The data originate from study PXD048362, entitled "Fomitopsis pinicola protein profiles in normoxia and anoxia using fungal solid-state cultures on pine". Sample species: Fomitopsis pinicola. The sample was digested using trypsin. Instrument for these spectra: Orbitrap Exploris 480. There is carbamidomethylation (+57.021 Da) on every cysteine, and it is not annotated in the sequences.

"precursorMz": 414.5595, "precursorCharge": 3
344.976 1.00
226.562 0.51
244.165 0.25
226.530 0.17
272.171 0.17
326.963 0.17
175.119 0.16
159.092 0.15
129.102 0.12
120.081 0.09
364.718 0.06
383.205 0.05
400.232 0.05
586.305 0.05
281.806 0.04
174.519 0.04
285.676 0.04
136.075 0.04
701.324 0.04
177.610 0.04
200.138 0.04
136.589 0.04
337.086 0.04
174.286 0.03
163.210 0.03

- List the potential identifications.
  AKEVLDWQPR (prob. 0.99)

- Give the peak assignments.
  y2++ at 136.589, W immonium at 159.092, y1 at 175.119, b2 at 200.138, y2 at 272.171, y3-NH3 at 383.205, y3 at 400.232, y4 at 586.305, y5 at 701.324

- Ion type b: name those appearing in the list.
  b2.

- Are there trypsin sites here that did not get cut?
  No cut occurred after K2, so the count is 1.

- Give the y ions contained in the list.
  y1, y2, y3, y4 and y5.